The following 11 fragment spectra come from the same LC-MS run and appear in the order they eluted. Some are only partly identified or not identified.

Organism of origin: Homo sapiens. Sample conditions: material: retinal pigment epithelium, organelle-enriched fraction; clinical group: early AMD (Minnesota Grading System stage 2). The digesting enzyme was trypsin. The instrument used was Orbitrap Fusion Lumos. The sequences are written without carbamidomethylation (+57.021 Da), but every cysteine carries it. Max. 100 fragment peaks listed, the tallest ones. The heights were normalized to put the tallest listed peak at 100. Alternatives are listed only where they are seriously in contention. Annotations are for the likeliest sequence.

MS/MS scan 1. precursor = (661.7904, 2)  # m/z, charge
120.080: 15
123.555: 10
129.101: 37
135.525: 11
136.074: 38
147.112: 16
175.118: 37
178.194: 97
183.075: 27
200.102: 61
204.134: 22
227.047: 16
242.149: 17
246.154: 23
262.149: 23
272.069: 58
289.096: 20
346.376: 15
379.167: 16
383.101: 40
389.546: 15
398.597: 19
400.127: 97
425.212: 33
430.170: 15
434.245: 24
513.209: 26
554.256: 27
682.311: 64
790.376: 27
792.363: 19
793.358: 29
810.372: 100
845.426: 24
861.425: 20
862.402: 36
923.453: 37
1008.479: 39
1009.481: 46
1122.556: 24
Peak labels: 136.074 -> Y immonium, 175.118 -> y(1), 242.149 -> internal LQ, 262.149 -> y(2), 272.069 -> b(2)-NH3, 289.096 -> b(2), 383.101 -> b(3)-NH3, 400.127 -> b(3), 425.212 -> y(3), 513.209 -> b(4), 554.256 -> y(4), 682.311 -> y(5), 792.363 -> y(6)-H2O, 810.372 -> y(6), 923.453 -> y(7)
Rank 1: CQQ[Ammonia-loss]LQQEYSR
Assignment confidence: favoured
Could also be: CQ[Ammonia-loss]QLQQEYSR [outside chance]

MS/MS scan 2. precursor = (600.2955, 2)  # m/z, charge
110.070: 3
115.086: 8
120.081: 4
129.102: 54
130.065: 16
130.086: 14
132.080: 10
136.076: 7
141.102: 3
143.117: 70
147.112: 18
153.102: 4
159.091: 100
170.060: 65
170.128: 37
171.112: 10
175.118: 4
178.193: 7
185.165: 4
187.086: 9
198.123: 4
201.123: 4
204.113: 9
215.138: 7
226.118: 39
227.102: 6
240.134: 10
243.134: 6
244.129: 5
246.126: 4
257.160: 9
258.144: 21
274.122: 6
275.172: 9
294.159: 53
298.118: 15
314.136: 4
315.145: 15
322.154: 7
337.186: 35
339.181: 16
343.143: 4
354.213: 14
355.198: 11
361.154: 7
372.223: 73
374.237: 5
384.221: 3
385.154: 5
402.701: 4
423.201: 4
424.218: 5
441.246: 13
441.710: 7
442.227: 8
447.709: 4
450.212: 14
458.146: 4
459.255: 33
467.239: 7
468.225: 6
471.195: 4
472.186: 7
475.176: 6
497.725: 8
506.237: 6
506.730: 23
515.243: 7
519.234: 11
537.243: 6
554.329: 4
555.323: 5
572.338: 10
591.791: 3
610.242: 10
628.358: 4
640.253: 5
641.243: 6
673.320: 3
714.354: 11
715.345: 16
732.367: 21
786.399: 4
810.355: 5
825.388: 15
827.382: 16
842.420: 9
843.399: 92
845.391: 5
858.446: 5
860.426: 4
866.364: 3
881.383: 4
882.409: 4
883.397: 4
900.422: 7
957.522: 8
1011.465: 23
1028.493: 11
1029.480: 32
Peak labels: 129.102 -> y(1)-H2O, 130.086 -> y(1)-NH3, 143.117 -> a(2), 147.112 -> y(1), 153.102 -> b(2)-H2O, 159.091 -> W immonium, 171.112 -> b(2), 198.123 -> internal PQ-CO, 201.123 -> internal LS, 226.118 -> internal PQ, 246.126 -> internal CL-CO, 257.160 -> y(2)-H2O, 258.144 -> y(2)-NH3, 274.122 -> internal CL, 275.172 -> y(2), 298.118 -> internal WQ[Ammonia-loss], 339.181 -> b(3)-H2O, 343.143 -> internal CLS-H2O, 354.213 -> y(3)-H2O, 355.198 -> y(3)-NH3, 361.154 -> internal CLS, 372.223 -> y(3), 385.154 -> internal Q[Ammonia-loss]CL, 441.246 -> y(4)-H2O, 442.227 -> y(4)-NH3, 450.212 -> b(4)-H2O, 458.146 -> internal WQ[Ammonia-loss]C, 459.255 -> y(4), 468.225 -> b(4), 472.186 -> internal Q[Ammonia-loss]CLS, 506.237 -> y(8)-H2O++, 506.730 -> y(8)-NH3++, 515.243 -> y(8)++, 554.329 -> y(5)-H2O, 572.338 -> y(5), 610.242 -> b(5)-H2O, 714.354 -> y(6)-H2O, 715.345 -> y(6)-NH3, 732.367 -> y(6), 810.355 -> b(7)-H2O, 825.388 -> y(7)-H2O, 843.399 -> y(7), 1011.465 -> y(8)-H2O, 1029.480 -> y(8)
Rank 1: GIWQ[Ammonia-loss]CLSPQK
Assignment confidence: favoured

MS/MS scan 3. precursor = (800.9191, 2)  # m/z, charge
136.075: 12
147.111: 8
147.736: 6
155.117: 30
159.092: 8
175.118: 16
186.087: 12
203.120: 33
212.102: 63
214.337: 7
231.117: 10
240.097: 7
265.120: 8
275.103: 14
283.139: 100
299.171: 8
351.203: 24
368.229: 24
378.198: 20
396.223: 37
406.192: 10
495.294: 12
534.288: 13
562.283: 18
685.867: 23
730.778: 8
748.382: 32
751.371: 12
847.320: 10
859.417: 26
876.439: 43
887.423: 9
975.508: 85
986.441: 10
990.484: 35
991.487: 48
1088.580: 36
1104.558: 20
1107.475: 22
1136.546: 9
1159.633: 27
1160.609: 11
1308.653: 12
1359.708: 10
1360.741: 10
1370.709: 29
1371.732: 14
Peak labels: 147.111 -> y(1), 203.120 -> a(2), 231.117 -> b(2), 283.139 -> internal PNA, 299.171 -> internal NAI, 378.198 -> y(4), 396.223 -> internal PNAI, 495.294 -> internal PNAIV, 534.288 -> y(6), 685.867 -> y(14)++, 748.382 -> y(8), 859.417 -> y(9)-NH3, 876.439 -> y(9), 975.508 -> y(10), 1088.580 -> y(11), 1159.633 -> y(12), 1370.709 -> y(14)
Rank 1: VMPNAIVQS[Formyl]VGVSSGK
Assignment confidence: uncertain
Could also be: VMPNAIVQSVGVS[Formyl]SGK [outside chance]; VMPNAIVQSVGVSS[Formyl]GK [outside chance]

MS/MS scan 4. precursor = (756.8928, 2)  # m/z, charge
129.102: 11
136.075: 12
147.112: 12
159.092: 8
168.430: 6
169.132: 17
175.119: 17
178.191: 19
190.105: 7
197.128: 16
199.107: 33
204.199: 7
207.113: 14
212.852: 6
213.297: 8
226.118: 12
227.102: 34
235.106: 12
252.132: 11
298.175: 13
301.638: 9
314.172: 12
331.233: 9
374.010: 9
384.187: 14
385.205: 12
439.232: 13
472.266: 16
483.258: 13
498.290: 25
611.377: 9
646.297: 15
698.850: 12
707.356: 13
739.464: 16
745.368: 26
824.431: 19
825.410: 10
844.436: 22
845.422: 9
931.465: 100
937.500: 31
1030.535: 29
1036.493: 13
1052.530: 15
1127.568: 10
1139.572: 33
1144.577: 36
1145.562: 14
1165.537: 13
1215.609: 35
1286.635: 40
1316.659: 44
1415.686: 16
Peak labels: 169.132 -> a(2), 175.119 -> y(1), 197.128 -> b(2), 199.107 -> internal PT, 298.175 -> b(3), 384.187 -> internal PTAN, 483.258 -> b(5), 646.297 -> y(5), 698.850 -> y(13)-NH3++, 707.356 -> y(13)++, 745.368 -> y(6), 844.436 -> y(7), 931.465 -> y(8), 1030.535 -> y(9), 1144.577 -> y(10), 1215.609 -> y(11), 1316.659 -> y(12)
Rank 1: VPTANVSVVD[Dehydrated]LTCR
Assignment confidence: uncertain
Could also be: VPTANVSVVDLT[Dehydrated]CR [outside chance]

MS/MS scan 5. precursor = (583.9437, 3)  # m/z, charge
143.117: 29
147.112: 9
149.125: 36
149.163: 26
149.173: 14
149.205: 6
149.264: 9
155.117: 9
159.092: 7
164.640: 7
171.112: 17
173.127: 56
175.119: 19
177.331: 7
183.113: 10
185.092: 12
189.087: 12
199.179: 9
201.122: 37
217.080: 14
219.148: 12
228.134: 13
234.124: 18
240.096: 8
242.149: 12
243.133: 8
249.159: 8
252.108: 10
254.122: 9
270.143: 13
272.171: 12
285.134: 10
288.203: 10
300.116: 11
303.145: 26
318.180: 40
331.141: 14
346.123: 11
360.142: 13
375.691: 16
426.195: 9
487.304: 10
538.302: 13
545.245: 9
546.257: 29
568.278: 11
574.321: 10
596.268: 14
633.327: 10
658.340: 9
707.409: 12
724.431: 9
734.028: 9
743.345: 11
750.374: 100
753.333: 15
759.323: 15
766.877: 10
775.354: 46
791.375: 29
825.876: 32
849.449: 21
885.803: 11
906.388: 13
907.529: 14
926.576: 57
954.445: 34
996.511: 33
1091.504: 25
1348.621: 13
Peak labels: 173.127 -> a(2), 183.113 -> b(2)-H2O, 201.122 -> b(2), 270.143 -> b(3)-H2O, 285.134 -> y(2)-H2O, 303.145 -> y(2), 346.123 -> internal SEE, 545.245 -> y(4), 546.257 -> y(8)++, 775.354 -> y(12)++, 791.375 -> y(6), 825.876 -> y(13)++, 954.445 -> y(7), 1091.504 -> y(8)
Rank 1: VTSEELHYFVQNHF
Assignment confidence: secure

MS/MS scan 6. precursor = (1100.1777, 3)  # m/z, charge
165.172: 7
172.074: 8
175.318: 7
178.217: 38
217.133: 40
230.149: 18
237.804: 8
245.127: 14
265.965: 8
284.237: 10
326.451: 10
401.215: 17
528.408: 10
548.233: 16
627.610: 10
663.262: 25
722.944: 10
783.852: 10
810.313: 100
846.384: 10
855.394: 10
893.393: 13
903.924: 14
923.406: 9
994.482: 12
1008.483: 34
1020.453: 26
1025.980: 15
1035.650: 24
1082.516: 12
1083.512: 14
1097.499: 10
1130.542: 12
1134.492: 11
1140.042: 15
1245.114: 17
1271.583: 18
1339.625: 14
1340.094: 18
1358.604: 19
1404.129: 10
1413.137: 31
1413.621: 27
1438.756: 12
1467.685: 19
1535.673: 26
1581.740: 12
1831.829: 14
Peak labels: 230.149 -> b(2), 548.233 -> internal PTGYE, 663.262 -> internal PTGYED, 810.313 -> y(7), 923.406 -> y(8), 1020.453 -> y(9), 1082.516 -> b(10), 1083.512 -> b(10) 13C, 1134.492 -> y(10), 1140.042 -> b(20)++, 1245.114 -> b(22)++, 1271.583 -> y(23)++, 1404.129 -> y(25)-H2O++, 1413.137 -> y(25)++, 1467.685 -> y(13), 1581.740 -> y(14)
Rank 1: TKPFPWGD[Dehydrated]GNHTLFHNPHVNPLPTGYEDE
Assignment confidence: outside chance

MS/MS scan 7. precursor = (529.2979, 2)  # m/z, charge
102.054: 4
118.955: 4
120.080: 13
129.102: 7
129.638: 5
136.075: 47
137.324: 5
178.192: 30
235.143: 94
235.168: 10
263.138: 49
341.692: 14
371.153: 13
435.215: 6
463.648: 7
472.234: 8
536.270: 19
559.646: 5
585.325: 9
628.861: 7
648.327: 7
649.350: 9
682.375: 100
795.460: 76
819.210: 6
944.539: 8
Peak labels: 129.102 -> y(1)-H2O, 136.075 -> Y immonium, 235.143 -> a(2), 263.138 -> b(2), 341.692 -> y(6)++, 472.234 -> y(4), 536.270 -> internal PLN[Ammonia-loss]ID, 585.325 -> y(5), 682.375 -> y(6), 795.460 -> y(7)
Rank 1: YVLPLN[Ammonia-loss]IDK
Assignment confidence: favoured

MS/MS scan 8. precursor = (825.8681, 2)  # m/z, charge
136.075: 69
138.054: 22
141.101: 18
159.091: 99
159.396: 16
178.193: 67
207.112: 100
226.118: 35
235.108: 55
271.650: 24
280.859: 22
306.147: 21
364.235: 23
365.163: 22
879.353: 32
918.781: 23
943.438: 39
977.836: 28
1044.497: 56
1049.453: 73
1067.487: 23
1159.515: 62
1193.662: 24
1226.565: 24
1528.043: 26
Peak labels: 136.075 -> Y immonium, 159.091 -> W immonium, 207.112 -> a(2), 235.108 -> b(2), 306.147 -> b(3), 943.438 -> y(7), 1044.497 -> y(8), 1159.515 -> y(9)
Rank 1: AYAWDTN[Deamidated]EEYLFK
Assignment confidence: favoured

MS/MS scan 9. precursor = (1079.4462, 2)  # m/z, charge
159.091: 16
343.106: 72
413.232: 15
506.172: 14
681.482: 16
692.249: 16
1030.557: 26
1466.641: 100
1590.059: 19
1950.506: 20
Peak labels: 159.091 -> W immonium, 343.106 -> b(3), 506.172 -> b(4), 692.249 -> b(5), 1466.641 -> y(12)
Rank 1: CAQ[Ammonia-loss]YWPDQGCWTYGNIR
Assignment confidence: uncertain

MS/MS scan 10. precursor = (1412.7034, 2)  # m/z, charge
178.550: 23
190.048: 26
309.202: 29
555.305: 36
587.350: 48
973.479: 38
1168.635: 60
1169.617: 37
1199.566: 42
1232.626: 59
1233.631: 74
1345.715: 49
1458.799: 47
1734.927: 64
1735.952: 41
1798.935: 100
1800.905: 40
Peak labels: 587.350 -> y(5), 1168.635 -> y(11)-CH4SO, 1232.626 -> y(11), 1233.631 -> y(11) 13C, 1345.715 -> y(12), 1458.799 -> y(13), 1734.927 -> y(16)-CH4SO, 1798.935 -> y(16)
Rank 1: VLLDNYCFPENLLGM[Oxidation]QEAIQQAIK selected as M+1
Assignment confidence: probable

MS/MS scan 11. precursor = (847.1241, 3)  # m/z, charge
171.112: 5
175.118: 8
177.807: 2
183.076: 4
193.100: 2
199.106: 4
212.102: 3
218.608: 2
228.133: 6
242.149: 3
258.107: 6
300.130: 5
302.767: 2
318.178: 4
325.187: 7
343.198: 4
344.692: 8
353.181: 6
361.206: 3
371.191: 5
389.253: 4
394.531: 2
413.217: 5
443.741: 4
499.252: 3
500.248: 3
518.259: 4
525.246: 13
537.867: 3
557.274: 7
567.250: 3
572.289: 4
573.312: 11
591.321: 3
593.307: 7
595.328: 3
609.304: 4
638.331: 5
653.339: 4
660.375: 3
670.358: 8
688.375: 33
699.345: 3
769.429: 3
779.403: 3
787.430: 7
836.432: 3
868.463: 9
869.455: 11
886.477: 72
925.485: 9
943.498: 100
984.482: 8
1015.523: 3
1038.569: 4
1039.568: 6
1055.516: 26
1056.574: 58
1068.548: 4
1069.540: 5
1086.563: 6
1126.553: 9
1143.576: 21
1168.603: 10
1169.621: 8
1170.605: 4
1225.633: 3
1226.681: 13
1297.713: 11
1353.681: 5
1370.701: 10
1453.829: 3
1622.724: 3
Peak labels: 171.112 -> internal GL, 175.118 -> y(1), 183.076 -> b(2)-H2O, 199.106 -> internal PT, 228.133 -> internal AGV, 242.149 -> internal AGL, 258.107 -> b(3), 300.130 -> internal NNA, 318.178 -> internal GLF, 343.198 -> a(4), 344.692 -> y(5)++, 353.181 -> b(4)-H2O, 371.191 -> b(4), 389.253 -> y(3), 413.217 -> internal PW[Oxidation]L, 443.741 -> y(7)++, 500.248 -> b(5)-H2O, 518.259 -> b(5), 557.274 -> b(6)-H2O, 573.312 -> y(4)-H2O, 591.321 -> y(4), 670.358 -> b(7)-H2O, 688.375 -> b(7), 769.429 -> b(8)-H2O, 787.430 -> b(8), 868.463 -> y(7)-H2O, 869.455 -> y(7)-NH3, 886.477 -> y(7), 925.485 -> y(8)-H2O, 943.498 -> y(8), 1015.523 -> b(10), 1038.569 -> y(9)-H2O, 1039.568 -> y(9)-NH3, 1056.574 -> y(9), 1068.548 -> b(11)-H2O, 1069.540 -> b(11)-NH3, 1086.563 -> b(11), 1126.553 -> b(12)-NH3, 1143.576 -> b(12), 1225.633 -> b(13)-NH3, 1226.681 -> y(11), 1297.713 -> y(12), 1353.681 -> b(15)-NH3, 1370.701 -> b(15), 1453.829 -> y(14)
Rank 1: EAGLFGLVNNAGVAGIIGPTPW[Oxidation]LTR
Assignment confidence: favoured